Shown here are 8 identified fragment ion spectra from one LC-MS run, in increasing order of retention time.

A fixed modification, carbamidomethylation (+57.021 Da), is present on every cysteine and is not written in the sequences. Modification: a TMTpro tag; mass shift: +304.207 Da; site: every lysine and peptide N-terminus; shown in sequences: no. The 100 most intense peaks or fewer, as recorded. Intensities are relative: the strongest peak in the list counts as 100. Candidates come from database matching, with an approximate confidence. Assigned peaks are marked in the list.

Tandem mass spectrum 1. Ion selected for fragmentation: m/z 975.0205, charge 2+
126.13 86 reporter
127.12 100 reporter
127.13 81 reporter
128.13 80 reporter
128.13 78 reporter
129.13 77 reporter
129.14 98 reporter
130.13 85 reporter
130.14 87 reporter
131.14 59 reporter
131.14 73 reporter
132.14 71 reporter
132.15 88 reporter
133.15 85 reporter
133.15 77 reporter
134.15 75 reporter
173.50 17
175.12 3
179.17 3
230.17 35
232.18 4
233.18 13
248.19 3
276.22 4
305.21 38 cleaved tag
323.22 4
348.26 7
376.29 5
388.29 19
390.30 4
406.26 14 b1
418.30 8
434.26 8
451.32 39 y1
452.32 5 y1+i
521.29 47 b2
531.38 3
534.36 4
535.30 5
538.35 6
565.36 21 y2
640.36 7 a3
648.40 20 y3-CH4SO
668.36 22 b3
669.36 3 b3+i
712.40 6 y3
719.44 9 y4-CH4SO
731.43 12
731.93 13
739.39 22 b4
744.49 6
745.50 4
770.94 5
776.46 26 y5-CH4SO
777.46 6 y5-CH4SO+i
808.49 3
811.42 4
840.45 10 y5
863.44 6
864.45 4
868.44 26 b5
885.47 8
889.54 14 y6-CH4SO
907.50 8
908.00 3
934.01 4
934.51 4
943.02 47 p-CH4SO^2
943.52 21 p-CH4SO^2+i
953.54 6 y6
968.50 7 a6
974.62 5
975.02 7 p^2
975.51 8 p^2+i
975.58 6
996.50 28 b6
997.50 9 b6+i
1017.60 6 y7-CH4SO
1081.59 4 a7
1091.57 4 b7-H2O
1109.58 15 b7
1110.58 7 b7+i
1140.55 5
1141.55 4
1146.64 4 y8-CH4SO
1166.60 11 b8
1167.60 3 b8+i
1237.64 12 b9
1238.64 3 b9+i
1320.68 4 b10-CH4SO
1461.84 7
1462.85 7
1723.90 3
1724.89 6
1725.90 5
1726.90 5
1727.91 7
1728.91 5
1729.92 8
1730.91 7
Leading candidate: TDFAEQLGAM[+15.9949]NK (prob. 99%)
Formula: C72[13C]14H139N17[15N]4O27S
Precursor error: +2.2 ppm
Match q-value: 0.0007
Stretches of unproven order: none

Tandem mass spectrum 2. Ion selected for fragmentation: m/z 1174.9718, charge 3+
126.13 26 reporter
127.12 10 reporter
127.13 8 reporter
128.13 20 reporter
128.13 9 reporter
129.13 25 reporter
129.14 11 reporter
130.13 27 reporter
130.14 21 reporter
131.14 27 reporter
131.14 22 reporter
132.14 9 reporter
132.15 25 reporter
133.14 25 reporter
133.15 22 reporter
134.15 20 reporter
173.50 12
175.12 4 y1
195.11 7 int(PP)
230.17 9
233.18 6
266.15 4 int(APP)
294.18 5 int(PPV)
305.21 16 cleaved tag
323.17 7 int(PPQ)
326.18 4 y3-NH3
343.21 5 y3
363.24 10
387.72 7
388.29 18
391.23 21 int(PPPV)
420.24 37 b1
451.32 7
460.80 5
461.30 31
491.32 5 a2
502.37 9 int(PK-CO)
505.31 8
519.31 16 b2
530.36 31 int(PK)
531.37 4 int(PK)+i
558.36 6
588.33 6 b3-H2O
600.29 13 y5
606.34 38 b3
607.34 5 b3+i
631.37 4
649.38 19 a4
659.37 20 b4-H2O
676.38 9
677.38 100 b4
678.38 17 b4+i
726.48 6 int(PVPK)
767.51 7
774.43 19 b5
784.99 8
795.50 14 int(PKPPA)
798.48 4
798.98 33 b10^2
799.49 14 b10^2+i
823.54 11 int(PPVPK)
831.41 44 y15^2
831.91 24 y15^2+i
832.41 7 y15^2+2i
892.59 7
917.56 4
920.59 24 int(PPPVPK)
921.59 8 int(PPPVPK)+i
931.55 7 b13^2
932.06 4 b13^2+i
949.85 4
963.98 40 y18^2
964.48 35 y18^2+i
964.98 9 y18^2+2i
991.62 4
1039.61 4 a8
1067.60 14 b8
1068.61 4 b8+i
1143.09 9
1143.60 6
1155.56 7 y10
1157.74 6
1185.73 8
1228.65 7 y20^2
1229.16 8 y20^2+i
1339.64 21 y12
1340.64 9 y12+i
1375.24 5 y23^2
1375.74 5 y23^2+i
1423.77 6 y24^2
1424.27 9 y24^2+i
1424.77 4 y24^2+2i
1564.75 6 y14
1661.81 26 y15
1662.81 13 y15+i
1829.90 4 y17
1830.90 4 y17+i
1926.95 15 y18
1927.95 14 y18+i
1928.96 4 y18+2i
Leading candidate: DVSAPPPVPKPPAPPQPSPQTQTPCPAR (prob. 99%)
Formula: C145[13C]14H254N38[15N]4O45S
Precursor error: -0.4 ppm
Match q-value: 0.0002
Stretches of unproven order: P6-V8, P9-K10, P12-A13, P15-Q16, P17-S18, P19-T23, P24-C25, P26-A27

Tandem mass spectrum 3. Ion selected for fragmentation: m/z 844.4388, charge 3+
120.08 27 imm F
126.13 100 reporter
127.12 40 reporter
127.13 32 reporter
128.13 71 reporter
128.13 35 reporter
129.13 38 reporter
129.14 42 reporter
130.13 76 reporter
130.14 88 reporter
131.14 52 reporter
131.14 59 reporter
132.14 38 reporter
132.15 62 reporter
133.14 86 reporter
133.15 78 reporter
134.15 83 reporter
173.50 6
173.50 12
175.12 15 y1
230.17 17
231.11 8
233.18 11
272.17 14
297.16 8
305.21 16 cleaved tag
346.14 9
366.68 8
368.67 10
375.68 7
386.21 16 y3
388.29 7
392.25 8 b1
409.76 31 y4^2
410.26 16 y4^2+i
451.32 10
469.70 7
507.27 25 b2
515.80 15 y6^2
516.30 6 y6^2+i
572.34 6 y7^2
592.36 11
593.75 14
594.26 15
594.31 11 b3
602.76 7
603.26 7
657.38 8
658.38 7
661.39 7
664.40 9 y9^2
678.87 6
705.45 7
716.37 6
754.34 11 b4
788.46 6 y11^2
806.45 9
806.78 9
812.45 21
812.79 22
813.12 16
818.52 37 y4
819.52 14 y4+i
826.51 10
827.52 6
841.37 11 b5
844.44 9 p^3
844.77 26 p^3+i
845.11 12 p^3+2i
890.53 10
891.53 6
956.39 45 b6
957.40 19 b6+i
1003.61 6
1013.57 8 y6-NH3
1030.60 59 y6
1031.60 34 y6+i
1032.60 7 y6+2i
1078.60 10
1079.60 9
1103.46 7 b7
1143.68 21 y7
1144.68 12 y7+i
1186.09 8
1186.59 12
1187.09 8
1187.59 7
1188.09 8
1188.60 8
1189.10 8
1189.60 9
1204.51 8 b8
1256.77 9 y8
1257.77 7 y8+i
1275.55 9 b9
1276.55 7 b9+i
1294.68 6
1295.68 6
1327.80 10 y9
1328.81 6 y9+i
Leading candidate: SDSCSDFTAILPDKPNR (prob. 98%)
Formula: C96[13C]14H177N25[15N]4O36S
Precursor error: -1.5 ppm
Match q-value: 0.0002
Stretches of unproven order: P12-D13, P15-N16

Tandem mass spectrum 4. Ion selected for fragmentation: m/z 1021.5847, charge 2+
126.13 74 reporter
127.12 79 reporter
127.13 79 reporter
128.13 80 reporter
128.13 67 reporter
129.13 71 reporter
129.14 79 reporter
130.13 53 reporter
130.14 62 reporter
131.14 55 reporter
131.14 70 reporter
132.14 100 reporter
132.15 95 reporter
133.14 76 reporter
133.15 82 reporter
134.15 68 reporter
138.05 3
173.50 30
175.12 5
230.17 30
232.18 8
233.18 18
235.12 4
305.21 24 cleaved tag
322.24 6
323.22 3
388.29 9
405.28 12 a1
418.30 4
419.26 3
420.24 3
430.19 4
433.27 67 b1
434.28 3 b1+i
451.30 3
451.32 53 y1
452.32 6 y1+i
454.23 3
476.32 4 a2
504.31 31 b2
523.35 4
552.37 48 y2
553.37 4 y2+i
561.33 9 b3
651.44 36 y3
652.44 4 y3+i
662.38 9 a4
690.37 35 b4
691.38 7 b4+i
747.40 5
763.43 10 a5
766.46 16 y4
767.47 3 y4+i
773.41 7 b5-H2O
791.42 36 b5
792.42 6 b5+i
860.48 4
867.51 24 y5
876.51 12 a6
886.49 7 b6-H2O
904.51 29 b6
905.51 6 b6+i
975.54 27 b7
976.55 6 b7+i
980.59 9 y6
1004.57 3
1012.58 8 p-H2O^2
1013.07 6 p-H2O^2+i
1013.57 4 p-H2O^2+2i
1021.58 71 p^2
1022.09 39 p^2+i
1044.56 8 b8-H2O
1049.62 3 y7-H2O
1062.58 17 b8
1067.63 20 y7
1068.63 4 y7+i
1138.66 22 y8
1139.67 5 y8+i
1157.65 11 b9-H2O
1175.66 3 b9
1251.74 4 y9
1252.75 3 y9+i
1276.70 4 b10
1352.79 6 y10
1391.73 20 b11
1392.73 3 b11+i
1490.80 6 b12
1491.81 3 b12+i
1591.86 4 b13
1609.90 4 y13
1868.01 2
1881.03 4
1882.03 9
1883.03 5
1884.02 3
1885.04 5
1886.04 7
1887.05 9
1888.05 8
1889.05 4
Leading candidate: QAGETIASLTDVTK (prob. 99%)
Formula: C76[13C]14H154N18[15N]4O30
Precursor error: -0.2 ppm
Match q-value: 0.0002
Organism: Rattus norvegicus
Stretches of unproven order: none

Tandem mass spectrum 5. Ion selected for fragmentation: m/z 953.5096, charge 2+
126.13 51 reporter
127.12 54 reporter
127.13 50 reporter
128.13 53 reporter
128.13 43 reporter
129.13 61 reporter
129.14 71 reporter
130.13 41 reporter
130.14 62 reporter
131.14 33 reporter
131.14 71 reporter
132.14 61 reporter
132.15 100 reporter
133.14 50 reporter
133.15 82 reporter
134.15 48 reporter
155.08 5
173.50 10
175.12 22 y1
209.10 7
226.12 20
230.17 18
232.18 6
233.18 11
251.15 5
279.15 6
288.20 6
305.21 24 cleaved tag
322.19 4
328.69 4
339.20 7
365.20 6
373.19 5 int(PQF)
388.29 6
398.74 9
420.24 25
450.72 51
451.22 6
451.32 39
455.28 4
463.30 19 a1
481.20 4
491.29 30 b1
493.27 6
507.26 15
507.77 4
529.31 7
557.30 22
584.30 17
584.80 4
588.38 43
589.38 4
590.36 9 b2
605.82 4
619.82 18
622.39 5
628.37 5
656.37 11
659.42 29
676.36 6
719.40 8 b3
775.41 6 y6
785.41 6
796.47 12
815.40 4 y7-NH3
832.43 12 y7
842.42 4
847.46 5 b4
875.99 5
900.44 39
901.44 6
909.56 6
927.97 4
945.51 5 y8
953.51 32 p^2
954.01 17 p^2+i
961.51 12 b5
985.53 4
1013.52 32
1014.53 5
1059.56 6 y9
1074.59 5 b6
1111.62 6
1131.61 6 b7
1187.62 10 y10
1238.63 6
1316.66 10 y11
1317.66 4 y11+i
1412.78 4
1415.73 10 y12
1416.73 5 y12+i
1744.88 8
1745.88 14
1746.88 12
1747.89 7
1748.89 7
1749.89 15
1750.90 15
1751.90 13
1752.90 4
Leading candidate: WVEQNLGPQFVER (prob. 99%)
Formula: C81[13C]7H133N21[15N]2O24
Precursor error: -1.2 ppm
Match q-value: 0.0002
Organism: Rattus norvegicus
Stretches of unproven order: P8-E12

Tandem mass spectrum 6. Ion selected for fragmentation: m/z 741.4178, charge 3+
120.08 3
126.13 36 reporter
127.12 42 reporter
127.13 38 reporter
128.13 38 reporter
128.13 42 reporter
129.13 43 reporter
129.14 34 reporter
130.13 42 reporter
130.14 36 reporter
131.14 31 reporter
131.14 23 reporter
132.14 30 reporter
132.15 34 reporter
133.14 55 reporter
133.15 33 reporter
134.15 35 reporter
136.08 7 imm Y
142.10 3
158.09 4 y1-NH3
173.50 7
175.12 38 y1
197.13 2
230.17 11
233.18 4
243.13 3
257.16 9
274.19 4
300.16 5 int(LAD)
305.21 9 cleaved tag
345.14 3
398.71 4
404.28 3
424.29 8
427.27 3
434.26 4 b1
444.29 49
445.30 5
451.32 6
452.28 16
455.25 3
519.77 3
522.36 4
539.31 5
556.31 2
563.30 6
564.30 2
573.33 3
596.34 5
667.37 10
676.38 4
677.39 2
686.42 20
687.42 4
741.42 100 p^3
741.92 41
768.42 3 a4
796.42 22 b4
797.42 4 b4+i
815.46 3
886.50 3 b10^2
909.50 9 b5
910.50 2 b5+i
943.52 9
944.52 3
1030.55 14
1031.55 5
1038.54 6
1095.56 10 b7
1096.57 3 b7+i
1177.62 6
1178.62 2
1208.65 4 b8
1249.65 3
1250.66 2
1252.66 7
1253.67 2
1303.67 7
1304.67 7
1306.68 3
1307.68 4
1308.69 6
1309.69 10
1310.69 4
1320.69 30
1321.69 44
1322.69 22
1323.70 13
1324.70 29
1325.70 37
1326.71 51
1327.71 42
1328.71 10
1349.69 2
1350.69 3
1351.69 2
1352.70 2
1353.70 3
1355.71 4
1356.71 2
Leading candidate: EQAYLADLMKLYR (prob. 95%)
Formula: C89[13C]14H166N20[15N]4O27S
Precursor error: -5.0 ppm
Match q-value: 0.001
Organism: Rattus norvegicus
Stretches of unproven order: Q2-Y4, A6-D7, M9-K10, L11-Y12

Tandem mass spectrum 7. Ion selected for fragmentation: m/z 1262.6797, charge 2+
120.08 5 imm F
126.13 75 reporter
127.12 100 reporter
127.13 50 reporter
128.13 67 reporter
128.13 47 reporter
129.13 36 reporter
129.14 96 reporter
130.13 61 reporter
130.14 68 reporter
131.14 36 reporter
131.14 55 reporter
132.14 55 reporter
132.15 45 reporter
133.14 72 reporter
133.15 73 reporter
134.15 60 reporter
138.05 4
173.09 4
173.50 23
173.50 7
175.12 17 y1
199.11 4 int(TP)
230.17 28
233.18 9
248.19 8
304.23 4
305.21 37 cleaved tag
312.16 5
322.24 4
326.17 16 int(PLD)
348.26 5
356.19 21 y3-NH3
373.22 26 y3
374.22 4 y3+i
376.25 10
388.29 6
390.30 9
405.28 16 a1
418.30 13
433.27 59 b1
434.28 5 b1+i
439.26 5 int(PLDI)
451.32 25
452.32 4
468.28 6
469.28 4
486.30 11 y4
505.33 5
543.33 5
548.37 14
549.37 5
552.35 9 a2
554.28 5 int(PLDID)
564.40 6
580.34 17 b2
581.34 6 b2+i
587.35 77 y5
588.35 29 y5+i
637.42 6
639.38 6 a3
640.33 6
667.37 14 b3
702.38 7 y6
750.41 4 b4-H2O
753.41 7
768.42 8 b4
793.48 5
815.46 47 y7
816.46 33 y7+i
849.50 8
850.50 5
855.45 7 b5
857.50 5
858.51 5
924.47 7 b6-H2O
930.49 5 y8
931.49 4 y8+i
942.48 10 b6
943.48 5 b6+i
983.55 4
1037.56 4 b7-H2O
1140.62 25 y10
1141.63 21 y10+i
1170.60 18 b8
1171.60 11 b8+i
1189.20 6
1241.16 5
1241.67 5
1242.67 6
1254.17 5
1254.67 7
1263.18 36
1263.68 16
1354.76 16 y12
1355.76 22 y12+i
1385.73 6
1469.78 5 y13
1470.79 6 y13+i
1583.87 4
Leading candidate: QFSTSSIDLTPLDIDTLPTR (prob. 99%)
Formula: C105[13C]7H183N25[15N]2O38
Precursor error: +2.2 ppm
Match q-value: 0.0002
Organism: Rattus norvegicus
Stretches of unproven order: L9-T10, P11-L12, P18-T19

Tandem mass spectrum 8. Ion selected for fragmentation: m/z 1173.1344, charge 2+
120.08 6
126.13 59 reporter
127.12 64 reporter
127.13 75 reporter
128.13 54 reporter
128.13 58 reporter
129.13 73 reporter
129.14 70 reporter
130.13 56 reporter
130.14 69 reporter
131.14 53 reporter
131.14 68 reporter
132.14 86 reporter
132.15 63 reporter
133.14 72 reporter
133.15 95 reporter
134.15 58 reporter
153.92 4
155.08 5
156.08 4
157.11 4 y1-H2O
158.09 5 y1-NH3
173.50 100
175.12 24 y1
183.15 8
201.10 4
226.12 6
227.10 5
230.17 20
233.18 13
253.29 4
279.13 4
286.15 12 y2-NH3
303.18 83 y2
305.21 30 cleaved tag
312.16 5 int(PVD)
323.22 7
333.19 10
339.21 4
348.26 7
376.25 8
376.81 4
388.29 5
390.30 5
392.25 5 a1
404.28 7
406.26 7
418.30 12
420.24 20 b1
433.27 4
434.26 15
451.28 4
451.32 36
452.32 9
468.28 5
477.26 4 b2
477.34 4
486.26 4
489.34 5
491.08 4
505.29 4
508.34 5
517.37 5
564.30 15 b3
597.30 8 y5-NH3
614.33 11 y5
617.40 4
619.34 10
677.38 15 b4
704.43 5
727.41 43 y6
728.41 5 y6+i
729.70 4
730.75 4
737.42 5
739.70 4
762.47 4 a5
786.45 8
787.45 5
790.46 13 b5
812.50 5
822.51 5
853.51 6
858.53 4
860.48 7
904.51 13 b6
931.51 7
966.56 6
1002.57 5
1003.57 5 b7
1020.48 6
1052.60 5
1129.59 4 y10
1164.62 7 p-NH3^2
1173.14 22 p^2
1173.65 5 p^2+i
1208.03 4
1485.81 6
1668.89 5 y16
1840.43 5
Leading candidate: DGSILNVAAASISDLPVDQR (prob. 99%)
Formula: C94[13C]7H170N26[15N]2O35
Precursor error: -0.7 ppm
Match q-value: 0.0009
Organism: Rattus norvegicus
Stretches of unproven order: S11-D14, P16-D18

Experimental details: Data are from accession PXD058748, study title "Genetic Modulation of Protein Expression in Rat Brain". Sample: Rattus norvegicus. Conditions of this sample: material: whole brain. The digestion used trypsin. Fragmentation by HCD; spectra measured on Orbitrap Fusion.